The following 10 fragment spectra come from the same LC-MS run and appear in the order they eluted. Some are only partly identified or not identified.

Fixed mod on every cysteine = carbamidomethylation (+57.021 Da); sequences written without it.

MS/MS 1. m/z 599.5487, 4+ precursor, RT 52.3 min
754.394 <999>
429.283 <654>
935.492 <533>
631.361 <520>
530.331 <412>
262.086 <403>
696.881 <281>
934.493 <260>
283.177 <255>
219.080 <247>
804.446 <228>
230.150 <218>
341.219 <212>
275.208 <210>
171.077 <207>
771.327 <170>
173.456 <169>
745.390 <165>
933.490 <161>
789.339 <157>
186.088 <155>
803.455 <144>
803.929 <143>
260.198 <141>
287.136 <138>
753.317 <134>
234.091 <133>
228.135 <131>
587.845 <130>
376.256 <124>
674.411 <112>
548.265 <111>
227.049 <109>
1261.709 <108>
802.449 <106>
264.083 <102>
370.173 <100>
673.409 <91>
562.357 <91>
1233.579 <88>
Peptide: GGATTADNTVDMSDGNAK[+14.0157]ISVTKK
Confidence: 0.35
Neutral mass: 2394.166 Da
Peak annotations:
| m/z | ion |
|---|---|
| 754.394 | y(14)^2 |
| 631.361 | y(12)^2 |
| 530.331 | y(10)^2 |
| 696.881 | y(13)^2 |
| 219.080 | int. MS |
| 230.150 | int. TK |
| 275.208 | y(2) |
| 771.327 | b(9)-H2O |
| 745.390 | y(14)-H2O^2 |
| 789.339 | b(9) |
| 186.088 | b(3) |
| 803.929 | y(15)^2 |
| 287.136 | b(4) |
| 587.845 | y(11)^2 |
| 376.256 | y(3) |
| 1261.709 | y(12) |
| 370.173 | b(5)-H2O |
| 562.357 | y(5) |

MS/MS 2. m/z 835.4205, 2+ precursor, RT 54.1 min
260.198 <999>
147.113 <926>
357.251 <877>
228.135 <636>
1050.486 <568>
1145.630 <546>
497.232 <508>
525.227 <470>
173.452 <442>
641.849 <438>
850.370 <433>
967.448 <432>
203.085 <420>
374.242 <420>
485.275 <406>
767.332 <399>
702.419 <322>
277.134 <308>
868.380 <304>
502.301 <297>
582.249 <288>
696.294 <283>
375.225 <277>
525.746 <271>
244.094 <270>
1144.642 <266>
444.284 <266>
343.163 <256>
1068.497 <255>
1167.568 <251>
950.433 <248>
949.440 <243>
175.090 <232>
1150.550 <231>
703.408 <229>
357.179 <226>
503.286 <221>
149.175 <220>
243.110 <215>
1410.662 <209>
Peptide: MAGQHGNATVTVQN[+0.9840]LK
Confidence: 0.95
Chemical formula: C69H116N22O24S
Intensity explained: 77%
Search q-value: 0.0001
Neutral mass: 1668.826 Da
Peak annotations:
| m/z | ion |
|---|---|
| 260.198 | y(2) |
| 147.113 | y(1) |
| 228.135 | int. VQ |
| 1050.486 | b(11)-H2O |
| 1145.630 | y(11) |
| 497.232 | a(5) |
| 525.227 | b(5) |
| 641.849 | y(12)^2 |
| 850.370 | b(9)-H2O |
| 967.448 | b(10) |
| 203.085 | b(2) |
| 485.275 | y(4)-H2O |
| 767.332 | b(8) |
| 868.380 | b(9) |
| 582.249 | b(6) |
| 696.294 | b(7) |
| 375.225 | y(3) |
| 525.746 | b(11)-H2O^2 |
| 244.094 | int. QN[+0.9840] |
| 343.163 | int. VQN[+0.9840] |
| 1068.497 | b(11) |
| 1167.568 | b(12) |
| 950.433 | b(10)-NH3 |
| 949.440 | b(10)-H2O |
| 175.090 | a(2) |
| 1150.550 | b(12)-NH3 |
| 703.408 | y(6) |
| 357.179 | int. QN[+0.9840]L |
| 503.286 | y(4) |
| 243.110 | int. GNA |
| 1410.662 | b(14) |

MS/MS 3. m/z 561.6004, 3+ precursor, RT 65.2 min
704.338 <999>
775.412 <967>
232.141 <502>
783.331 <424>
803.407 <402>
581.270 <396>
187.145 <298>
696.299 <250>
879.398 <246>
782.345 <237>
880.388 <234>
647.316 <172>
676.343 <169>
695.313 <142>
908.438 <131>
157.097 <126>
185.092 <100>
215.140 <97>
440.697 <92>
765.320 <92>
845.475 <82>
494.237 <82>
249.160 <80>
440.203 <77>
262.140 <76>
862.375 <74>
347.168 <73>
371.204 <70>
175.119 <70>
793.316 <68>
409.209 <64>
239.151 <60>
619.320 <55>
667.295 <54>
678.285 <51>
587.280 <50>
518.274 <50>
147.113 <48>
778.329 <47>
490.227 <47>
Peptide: VRDFEGVPSNSFDGR isolated at M+1
Confidence: 0.70
Alternatives: VRDFEGVPSN[+0.9840]SFDGR [0.15]
Neutral mass: 1681.779 Da (M+1 peak)
Peak annotations for the leading candidate:
| m/z | ion |
|---|---|
| 704.338 | b(6) |
| 775.412 | a(7) |
| 232.141 | y(2) |
| 803.407 | b(7) |
| 581.270 | y(5) |
| 879.398 | y(8) |
| 782.345 | y(7) |
| 647.316 | b(5) |
| 676.343 | a(6) |
| 695.313 | y(6) |
| 157.097 | int. GV |
| 185.092 | int. PS |
| 765.320 | y(7)-NH3 |
| 494.237 | y(4) |
| 440.203 | y(8)^2 |
| 862.375 | y(8)-NH3 |
| 347.168 | y(3) |
| 371.204 | b(3) |
| 175.119 | y(1) |
| 239.151 | b(2)-NH3 |
| 619.320 | a(5) |
| 678.285 | y(6)-NH3 |
| 518.274 | b(4) |

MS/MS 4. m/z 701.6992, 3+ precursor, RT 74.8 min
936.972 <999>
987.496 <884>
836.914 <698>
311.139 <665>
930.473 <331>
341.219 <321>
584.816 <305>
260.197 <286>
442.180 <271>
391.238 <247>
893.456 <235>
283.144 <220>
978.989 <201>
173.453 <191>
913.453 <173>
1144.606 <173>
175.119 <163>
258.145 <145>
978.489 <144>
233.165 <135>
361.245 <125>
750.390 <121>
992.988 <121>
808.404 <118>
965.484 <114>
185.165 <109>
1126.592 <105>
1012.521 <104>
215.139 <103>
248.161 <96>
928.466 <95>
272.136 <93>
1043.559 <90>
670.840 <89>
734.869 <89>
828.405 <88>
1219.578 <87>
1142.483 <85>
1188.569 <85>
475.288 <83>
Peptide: KTSIGFQGDRVYGFSGINR isolated at M+1
Confidence: 0.99
Chemical formula: C93H144N28O28
Intensity explained: 54%
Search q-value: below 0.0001
Neutral mass: 2102.076 Da (M+1 peak)
Peak annotations:
| m/z | ion |
|---|---|
| 936.972 | y(17)^2 |
| 987.496 | y(18)^2 |
| 836.914 | y(15)^2 |
| 584.816 | y(10)^2 |
| 893.456 | y(16)^2 |
| 978.989 | y(18)-NH3^2 |
| 913.453 | y(8) |
| 175.119 | y(1) |
| 258.145 | int. SIG |
| 978.489 | y(18)-H2O^2 |
| 750.390 | y(7) |
| 808.404 | y(14)^2 |
| 1012.521 | y(9) |
| 928.466 | y(17)-NH3^2 |
| 272.136 | y(2)-NH3 |
| 670.840 | y(12)^2 |
| 734.869 | y(13)^2 |
| 828.405 | y(15)-NH3^2 |

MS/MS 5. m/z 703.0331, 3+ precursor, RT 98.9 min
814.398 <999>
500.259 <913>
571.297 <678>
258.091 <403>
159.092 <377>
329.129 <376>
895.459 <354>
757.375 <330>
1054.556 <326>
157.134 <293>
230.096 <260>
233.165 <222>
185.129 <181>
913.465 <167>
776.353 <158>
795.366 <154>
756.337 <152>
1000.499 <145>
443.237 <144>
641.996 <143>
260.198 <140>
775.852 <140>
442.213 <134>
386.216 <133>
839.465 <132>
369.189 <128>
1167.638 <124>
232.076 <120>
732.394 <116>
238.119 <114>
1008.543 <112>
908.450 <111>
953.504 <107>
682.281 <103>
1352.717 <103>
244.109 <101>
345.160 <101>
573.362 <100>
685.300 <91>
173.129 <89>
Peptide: IAPCALENAITNHEAELIK
Confidence: 0.99
Chemical formula: C91H151N25O30S
Intensity explained: 20%
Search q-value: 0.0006
Neutral mass: 2106.077 Da
Peak annotations:
| m/z | ion |
|---|---|
| 1054.556 | y(9) |
| 157.134 | a(2) |
| 185.129 | b(2) |
| 913.465 | y(16)^2 |
| 260.198 | y(2) |
| 442.213 | b(4) |
| 839.465 | y(7) |
| 1167.638 | y(10) |
| 953.504 | y(8) |
| 1352.717 | y(12) |
| 573.362 | y(5) |

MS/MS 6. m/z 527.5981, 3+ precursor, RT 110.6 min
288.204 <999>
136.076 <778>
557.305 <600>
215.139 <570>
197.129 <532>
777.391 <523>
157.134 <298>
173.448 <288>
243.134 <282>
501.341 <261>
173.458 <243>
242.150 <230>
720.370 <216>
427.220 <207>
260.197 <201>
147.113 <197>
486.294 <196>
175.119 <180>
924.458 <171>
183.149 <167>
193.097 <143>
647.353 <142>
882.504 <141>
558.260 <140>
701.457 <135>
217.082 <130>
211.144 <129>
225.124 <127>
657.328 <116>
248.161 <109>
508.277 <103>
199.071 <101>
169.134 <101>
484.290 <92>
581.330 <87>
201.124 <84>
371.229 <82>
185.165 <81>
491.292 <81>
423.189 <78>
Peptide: VPLSEMFGYATD[-18.0106]LR
Confidence: 0.45
Alternatives: VPLSEMFGYAT[-18.0106]DLR [0.40]
Neutral mass: 1579.772 Da
Peak annotations for the leading candidate:
| m/z | ion |
|---|---|
| 288.204 | y(2) |
| 136.076 | Imm-Y |
| 557.305 | y(5) |
| 197.129 | b(2) |
| 777.391 | y(7) |
| 720.370 | y(6) |
| 427.220 | int. PLSE |
| 175.119 | y(1) |
| 924.458 | y(8) |
| 183.149 | int. PL-CO |
| 558.260 | int. PLSEM |
| 217.082 | int. SE |
| 211.144 | int. PL |
| 657.328 | b(6) |
| 508.277 | b(5)-H2O |
| 199.071 | int. TD[-18.0106] |
| 169.134 | a(2) |
| 201.124 | int. LS |

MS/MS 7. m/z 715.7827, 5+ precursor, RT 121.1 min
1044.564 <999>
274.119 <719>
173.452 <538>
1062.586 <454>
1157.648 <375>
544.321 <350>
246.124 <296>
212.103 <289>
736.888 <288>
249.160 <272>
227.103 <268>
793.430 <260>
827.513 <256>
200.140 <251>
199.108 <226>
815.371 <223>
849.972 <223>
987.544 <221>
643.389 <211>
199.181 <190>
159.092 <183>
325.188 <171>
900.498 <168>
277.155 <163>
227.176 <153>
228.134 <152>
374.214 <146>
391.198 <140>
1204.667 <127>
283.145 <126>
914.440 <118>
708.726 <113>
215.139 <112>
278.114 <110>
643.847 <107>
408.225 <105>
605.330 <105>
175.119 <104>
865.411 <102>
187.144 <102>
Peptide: YLNTLYNLGTAPEPNLTILWSERLPENWKK isolated at M+1
Confidence: 0.85
Chemical formula: C166H253N41O47
Intensity explained: 29%
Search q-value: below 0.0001
Neutral mass: 3573.877 Da (M+1 peak)
Peak annotations:
| m/z | ion |
|---|---|
| 1062.586 | y(17)^2 |
| 736.888 | y(11)^2 |
| 249.160 | a(2) |
| 793.430 | y(12)^2 |
| 849.972 | y(13)^2 |
| 159.092 | Imm-W |
| 325.188 | int. PNL |
| 900.498 | y(14)^2 |
| 277.155 | b(2) |
| 391.198 | b(3) |
| 708.726 | y(17)^3 |
| 643.847 | y(10)^2 |
| 605.330 | b(5) |
| 865.411 | b(7)-NH3 |

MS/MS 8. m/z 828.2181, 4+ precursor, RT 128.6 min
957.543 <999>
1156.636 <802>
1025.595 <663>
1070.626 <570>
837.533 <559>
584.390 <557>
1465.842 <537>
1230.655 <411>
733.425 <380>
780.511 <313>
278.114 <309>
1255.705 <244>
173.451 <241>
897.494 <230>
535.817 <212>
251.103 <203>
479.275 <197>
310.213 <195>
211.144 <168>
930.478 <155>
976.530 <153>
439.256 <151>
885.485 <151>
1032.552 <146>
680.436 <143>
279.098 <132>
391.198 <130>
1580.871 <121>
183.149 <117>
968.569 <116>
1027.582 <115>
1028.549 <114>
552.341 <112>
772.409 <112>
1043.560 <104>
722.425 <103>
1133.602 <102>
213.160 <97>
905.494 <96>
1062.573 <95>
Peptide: YNLKPLVEIVATGTGGVDPLIMGMGPVPAIRK isolated at M+3
Confidence: 0.90
Chemical formula: C150H252N38O41S2
Intensity explained: 63%
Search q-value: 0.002
Neutral mass: 3308.843 Da (M+3 peak)
Peak annotations:
| m/z | ion |
|---|---|
| 957.543 | b(8) |
| 1156.636 | y(11) |
| 1025.595 | y(10) |
| 1070.626 | b(9) |
| 837.533 | y(8) |
| 584.390 | y(5) |
| 780.511 | y(7) |
| 278.114 | b(2) |
| 535.817 | b(9)^2 |
| 479.275 | b(8)^2 |
| 310.213 | int. PLV |
| 211.144 | int. PL |
| 439.256 | int. PLVE |
| 391.198 | b(3) |
| 1580.871 | b(31)^2 |
| 183.149 | int. PL-CO |
| 968.569 | y(9) |
| 552.341 | int. PLVEI |
| 213.160 | int. LV |
| 905.494 | b(18)-H2O^2 |

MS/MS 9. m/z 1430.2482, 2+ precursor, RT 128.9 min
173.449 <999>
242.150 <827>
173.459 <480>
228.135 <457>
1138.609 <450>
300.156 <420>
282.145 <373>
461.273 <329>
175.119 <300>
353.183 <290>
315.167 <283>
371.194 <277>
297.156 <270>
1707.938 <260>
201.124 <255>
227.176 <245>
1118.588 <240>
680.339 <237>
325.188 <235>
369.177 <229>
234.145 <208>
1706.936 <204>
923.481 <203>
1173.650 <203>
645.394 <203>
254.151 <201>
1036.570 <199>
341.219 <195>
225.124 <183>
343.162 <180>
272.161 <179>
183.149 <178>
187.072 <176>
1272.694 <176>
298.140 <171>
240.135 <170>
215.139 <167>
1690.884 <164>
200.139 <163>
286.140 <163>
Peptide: EGLALTNGTQALTSTGAHVLYDAINLSK isolated at M+1
Confidence: 0.60
Alternatives: EGLALTN[+0.9840]GTQALTSTGAHVLYDAINLSK [0.25]
Neutral mass: 2858.482 Da (M+1 peak)
Peak annotations for the leading candidate:
| m/z | ion |
|---|---|
| 242.150 | int. GLA |
| 300.156 | b(3) |
| 282.145 | b(3)-H2O |
| 461.273 | y(4) |
| 353.183 | b(4)-H2O |
| 315.167 | int. NLS |
| 371.194 | b(4) |
| 297.156 | int. NLS-H2O |
| 234.145 | y(2) |
| 923.481 | y(8) |
| 645.394 | y(6) |
| 1036.570 | y(9) |
| 341.219 | int. INL |
| 272.161 | a(3) |
| 187.072 | b(2) |
| 1272.694 | y(11) |

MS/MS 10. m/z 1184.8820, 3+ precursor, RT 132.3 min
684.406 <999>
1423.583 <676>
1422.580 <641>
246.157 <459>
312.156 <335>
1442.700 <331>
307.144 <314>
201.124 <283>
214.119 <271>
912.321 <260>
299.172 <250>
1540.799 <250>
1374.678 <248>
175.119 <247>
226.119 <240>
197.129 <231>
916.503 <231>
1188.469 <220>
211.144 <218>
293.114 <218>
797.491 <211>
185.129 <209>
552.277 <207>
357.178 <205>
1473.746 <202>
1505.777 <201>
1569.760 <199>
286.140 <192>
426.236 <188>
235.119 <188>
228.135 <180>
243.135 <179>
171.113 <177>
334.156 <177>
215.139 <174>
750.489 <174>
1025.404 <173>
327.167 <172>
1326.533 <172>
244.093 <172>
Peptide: GSVGSSLVAFMMGITEVNALYPHYICDNSECK isolated at M+3
Confidence: 0.55
Neutral mass: 3551.624 Da (M+3 peak)
Peak annotations:
| m/z | ion |
|---|---|
| 1423.583 | y(11) isotope |
| 1422.580 | y(11) |
| 307.144 | y(2) |
| 912.321 | y(7) |
| 226.119 | b(3)-H2O |
| 1188.469 | y(9) |
| 1025.404 | y(8) |

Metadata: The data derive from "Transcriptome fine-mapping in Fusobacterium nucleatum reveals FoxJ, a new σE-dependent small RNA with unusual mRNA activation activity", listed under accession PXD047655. Material from Fusobacterium nucleatum subsp. nucleatum ATCC 23726 was analysed. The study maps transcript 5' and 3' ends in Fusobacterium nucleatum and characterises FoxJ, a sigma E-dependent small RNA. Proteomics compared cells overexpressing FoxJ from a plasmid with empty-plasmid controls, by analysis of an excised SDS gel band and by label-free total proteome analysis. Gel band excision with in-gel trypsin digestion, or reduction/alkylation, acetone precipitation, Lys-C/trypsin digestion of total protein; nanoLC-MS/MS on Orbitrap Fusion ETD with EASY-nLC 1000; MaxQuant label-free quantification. Sample conditions: strain: ATCC 23726; material: cells; genome: NZ_CP028109.1. Proteolytic enzyme: trypsin. Spectra were recorded on Orbitrap Fusion using HCD fragmentation.